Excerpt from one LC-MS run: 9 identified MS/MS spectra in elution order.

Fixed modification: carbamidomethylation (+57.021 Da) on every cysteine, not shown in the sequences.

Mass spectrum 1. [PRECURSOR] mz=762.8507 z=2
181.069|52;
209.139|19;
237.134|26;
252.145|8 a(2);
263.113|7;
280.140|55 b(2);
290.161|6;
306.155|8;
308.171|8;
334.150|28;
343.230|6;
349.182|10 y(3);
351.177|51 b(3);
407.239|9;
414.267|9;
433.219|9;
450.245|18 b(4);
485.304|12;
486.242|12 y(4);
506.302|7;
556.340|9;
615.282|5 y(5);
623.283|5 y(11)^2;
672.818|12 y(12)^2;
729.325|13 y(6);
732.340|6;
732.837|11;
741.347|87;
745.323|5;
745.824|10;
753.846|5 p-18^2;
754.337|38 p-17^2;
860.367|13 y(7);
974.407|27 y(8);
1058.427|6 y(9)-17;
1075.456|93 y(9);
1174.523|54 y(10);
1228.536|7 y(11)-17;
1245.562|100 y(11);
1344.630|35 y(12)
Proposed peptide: [Carbamyl]-HVAVTNMNEHSSR (confidence 99%)
Molecular formula: C60H97N23O22S | Calculated monoisotopic mass: 1523.6899 Da | Matched intensity: 63%

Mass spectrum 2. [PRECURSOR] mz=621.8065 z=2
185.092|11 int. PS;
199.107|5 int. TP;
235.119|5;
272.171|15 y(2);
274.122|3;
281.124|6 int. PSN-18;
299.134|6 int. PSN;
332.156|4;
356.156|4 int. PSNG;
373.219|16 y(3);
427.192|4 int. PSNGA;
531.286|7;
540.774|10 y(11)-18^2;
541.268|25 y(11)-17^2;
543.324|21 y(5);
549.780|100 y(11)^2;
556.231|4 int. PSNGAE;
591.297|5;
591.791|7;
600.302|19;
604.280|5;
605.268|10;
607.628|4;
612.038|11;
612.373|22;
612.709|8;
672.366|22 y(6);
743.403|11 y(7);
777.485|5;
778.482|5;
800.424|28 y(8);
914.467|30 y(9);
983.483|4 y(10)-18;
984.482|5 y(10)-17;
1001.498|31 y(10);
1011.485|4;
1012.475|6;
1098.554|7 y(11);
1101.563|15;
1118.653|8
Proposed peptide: [Carbamyl]-TPSNGAEGLTPR (confidence 99%)
Molecular formula: C50H83N17O20 | Calculated monoisotopic mass: 1241.6000 Da | Matched intensity: 70% | Protein's organism: Homo sapiens

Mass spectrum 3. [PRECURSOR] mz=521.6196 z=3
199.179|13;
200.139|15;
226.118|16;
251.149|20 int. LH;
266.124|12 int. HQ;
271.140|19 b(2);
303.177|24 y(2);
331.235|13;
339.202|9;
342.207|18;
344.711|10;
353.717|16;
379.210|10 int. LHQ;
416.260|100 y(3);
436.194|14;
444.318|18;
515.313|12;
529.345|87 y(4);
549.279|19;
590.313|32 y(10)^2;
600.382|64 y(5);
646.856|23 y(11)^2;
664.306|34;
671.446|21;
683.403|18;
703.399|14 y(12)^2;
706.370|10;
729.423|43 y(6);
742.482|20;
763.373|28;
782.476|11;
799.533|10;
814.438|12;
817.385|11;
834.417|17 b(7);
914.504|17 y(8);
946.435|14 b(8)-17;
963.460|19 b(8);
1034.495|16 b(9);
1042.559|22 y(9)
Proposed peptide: [Carbamyl]-NILHQGQEAILQR (confidence 99%)
Molecular formula: C66H111N23O21 | Calculated monoisotopic mass: 1561.8325 Da | Matched intensity: 61% | Protein's organism: Homo sapiens

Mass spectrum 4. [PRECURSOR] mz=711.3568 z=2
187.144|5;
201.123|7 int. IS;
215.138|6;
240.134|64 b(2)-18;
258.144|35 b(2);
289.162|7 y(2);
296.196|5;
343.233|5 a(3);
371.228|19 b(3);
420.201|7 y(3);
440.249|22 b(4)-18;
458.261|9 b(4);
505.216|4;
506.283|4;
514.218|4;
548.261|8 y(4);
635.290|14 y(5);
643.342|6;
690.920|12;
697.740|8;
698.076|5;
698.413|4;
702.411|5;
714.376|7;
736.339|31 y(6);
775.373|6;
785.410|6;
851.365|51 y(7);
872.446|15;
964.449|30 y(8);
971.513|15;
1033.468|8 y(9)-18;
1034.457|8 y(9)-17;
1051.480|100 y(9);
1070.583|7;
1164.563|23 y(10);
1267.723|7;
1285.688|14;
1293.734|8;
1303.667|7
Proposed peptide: [Carbamyl]-TIISLDTSQMNR (confidence 99%)
Molecular formula: C57H100N18O22S | Calculated monoisotopic mass: 1420.6980 Da | Matched intensity: 73% | Protein's organism: Homo sapiens

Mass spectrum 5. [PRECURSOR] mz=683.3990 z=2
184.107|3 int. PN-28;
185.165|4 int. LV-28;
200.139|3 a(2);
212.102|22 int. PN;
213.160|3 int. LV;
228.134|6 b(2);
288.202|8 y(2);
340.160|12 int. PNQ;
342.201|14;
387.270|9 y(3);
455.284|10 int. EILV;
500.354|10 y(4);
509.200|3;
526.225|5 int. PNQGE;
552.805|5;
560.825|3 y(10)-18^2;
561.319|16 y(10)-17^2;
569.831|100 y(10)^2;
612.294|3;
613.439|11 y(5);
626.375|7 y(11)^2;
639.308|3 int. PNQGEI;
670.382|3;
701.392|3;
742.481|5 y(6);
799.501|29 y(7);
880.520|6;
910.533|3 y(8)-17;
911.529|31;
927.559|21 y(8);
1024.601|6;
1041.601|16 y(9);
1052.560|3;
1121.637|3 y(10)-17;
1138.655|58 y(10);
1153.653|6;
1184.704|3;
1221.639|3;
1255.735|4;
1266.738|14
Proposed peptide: [Carbamyl]-AIPNQGEILVIR (confidence 99%)
Molecular formula: C60H104N18O18 | Calculated monoisotopic mass: 1364.7776 Da | Matched intensity: 78% | Protein's organism: Homo sapiens

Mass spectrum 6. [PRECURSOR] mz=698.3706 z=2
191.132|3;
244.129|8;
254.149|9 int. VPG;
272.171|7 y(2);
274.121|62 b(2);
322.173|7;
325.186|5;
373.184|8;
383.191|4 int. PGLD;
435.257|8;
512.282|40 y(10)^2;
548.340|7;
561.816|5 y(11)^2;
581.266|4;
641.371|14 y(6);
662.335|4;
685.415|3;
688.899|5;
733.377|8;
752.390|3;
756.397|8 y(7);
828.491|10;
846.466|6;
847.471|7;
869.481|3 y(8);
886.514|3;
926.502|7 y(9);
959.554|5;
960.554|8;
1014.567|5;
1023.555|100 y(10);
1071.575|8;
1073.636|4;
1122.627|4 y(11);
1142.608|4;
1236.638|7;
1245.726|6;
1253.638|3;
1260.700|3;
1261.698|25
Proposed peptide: [Carbamyl]-MVVPGLDGAQIPR (confidence 99%)
Molecular formula: C60H102N18O18S | Calculated monoisotopic mass: 1394.7340 Da | Matched intensity: 60% | Protein's organism: Homo sapiens

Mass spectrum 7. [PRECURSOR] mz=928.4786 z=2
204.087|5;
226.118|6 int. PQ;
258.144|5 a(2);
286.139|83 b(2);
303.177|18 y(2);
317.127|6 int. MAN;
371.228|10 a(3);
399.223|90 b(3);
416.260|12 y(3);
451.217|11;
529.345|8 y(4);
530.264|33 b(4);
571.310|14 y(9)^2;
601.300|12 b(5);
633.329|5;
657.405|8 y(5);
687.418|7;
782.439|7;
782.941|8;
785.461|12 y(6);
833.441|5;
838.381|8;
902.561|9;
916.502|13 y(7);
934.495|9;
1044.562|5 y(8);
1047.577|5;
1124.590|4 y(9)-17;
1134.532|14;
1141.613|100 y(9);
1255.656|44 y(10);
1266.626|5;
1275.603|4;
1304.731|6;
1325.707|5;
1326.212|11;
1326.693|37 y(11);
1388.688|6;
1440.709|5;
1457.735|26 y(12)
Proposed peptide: [Carbamyl]-Q[Deamidated]LIMANPQMQQLIQR (confidence 99%)
Molecular formula: C78H134N24O24S2 | Calculated monoisotopic mass: 1854.9444 Da | Matched intensity: 80%

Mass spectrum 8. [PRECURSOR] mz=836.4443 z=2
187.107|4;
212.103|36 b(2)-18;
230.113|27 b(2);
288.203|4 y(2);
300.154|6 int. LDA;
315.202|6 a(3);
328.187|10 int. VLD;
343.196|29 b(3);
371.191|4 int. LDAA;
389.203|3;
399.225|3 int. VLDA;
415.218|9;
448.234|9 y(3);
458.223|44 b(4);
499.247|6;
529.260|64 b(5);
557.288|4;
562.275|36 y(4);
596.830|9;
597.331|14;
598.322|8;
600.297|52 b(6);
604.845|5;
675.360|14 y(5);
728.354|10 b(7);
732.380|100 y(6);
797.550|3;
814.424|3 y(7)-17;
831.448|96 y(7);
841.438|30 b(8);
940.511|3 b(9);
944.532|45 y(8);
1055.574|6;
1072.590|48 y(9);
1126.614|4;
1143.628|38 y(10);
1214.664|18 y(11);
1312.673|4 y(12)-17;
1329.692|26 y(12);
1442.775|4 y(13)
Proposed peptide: [Carbamyl]-SVLDAAQIVGLNCLR (confidence 99%)
Molecular formula: C70H122N22O23S | Calculated monoisotopic mass: 1670.8774 Da | Matched intensity: 91% | Protein's organism: Homo sapiens

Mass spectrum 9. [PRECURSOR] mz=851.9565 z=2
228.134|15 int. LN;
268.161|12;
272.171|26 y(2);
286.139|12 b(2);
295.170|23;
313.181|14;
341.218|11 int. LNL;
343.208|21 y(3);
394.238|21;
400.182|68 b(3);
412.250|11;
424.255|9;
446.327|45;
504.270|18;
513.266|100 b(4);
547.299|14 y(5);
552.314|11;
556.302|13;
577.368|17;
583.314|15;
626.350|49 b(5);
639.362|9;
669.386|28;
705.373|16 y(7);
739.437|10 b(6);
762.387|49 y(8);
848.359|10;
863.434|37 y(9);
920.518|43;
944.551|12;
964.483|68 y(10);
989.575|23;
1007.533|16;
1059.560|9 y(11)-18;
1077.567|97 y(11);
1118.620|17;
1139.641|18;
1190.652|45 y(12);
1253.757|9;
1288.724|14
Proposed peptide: [Carbamyl]-ELNLILTTGGTGFAPR (confidence 99%)
Molecular formula: C75H123N21O24 | Calculated monoisotopic mass: 1701.9050 Da | Matched intensity: 61% | Protein's organism: Homo sapiens

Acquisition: Source organism: Homo sapiens. Protease used: trypsin. Which fragmentation method? HCD.